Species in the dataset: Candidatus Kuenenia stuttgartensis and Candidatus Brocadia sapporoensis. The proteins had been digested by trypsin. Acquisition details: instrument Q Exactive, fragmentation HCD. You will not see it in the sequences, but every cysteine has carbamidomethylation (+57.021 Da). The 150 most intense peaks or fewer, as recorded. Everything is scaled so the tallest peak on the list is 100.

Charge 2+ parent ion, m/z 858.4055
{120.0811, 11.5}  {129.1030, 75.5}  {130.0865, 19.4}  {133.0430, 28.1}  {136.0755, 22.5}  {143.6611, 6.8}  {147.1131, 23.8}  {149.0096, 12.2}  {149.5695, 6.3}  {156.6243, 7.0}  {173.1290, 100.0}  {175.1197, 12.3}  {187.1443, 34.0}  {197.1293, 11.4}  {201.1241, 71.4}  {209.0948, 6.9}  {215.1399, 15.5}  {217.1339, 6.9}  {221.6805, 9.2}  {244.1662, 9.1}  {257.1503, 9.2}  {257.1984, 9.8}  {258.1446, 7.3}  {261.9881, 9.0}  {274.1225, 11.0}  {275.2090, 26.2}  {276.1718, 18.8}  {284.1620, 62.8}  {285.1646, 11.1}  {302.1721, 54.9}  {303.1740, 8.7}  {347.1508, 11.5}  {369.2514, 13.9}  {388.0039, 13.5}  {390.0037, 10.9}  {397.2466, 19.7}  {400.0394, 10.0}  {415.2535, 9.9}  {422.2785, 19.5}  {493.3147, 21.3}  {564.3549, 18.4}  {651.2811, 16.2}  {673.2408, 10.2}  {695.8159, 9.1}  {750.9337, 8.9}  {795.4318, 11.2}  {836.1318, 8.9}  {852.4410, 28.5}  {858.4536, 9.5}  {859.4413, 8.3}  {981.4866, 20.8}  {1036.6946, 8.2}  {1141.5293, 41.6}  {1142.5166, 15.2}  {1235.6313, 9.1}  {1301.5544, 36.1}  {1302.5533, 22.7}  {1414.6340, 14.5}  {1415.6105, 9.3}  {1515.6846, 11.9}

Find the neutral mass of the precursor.
The calculation (m/z − 1.00728) × 2 returns 1714.796 Da.

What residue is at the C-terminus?
The residue is lysine (K).

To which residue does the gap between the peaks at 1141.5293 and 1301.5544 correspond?
The gap equals 160.0251 and corresponds to cysteine (C) with carbamidomethylation, which has a residue mass of 160.0306.

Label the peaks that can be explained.
147.1131 y1 +K, 275.2090 y2 +K, 422.2785 y3 +F, 493.3147 y4 +A, 564.3549 y5 +A, 795.4318 y7 +CA, 852.4410 y8 +G, 981.4866 y9 +E, 1141.5293 y10 +C, 1301.5544 y11 +C, 651.2811 y11 2+, 1414.6340 y12 +L, 1515.6846 y13 +T, 201.1241 b2 +SI, 302.1721 b3 +T, 415.2535 b4 +L, 129.1030 y1-H2O, 130.0865 y1-NH3, 257.1984 y2-H2O, 284.1620 b3-H2O, 397.2466 b4-H2O, 173.1290 a2, 187.1443 int(IT-CO), 197.1293 int(IT-H2O), 215.1399 int(IT), 274.1225 int(LC), 276.1718 int(FK), 120.0811 imm(F), 133.0430 imm(C(cam)), 285.1646 b3-H2O M+1, 303.1740 b3 M+1, 1302.5533 y11 M+1

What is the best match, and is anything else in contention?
{"SITLCCEGCAAAFKK": 0.99}

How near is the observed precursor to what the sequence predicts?
The mass error is +7.2 ppm, as the calculated m/z is 858.3993.

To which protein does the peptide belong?
Exported protein (KsCSTR_28510, A0A2C9CKJ6, Kuenenia stuttgartiensis), residues 68 to 82.

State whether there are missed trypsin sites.
Uncut after K14; total 1.